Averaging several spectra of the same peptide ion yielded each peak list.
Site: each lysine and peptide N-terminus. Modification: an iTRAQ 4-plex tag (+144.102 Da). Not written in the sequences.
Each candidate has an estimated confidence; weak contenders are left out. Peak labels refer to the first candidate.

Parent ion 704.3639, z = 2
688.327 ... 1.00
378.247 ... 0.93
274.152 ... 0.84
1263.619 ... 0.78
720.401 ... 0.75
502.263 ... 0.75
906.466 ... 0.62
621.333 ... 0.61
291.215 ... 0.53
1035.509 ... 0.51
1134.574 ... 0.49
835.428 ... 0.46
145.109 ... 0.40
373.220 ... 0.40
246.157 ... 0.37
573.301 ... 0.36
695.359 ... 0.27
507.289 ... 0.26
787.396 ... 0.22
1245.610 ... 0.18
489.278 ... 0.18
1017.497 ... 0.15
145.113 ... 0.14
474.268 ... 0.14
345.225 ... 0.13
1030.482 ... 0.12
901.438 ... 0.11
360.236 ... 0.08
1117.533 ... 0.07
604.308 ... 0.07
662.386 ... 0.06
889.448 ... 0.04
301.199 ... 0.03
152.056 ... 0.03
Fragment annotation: 291.215 y1 +K; 378.247 y2 +S; 507.289 y3 +E; 621.333 y4 +N; 720.401 y5 +V; 835.428 y6 +D; 906.466 y7 +A; 1035.509 y8 +E; 1134.574 y9 +V; 274.152 b1 +E; 373.220 b2 +V; 502.263 b3 +E; 573.301 b4 +A; 688.327 b5 +D; 787.396 b6 +V; 901.438 b7 +N; 1030.482 b8 +E; 360.236 y2-H2O; 489.278 y3-H2O; 604.308 y4-NH3; 1017.497 y8-H2O; 246.157 a1; 345.225 a2; 474.268 a3; 695.359 precursor-H2O++; 145.109 intact tag
Match: EVEADVNESK (0.99)
Order not fixed by the main ion series: none

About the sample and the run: The sample analysed here came from Plasmodium falciparum. Spectra were acquired by HCD fragmentation.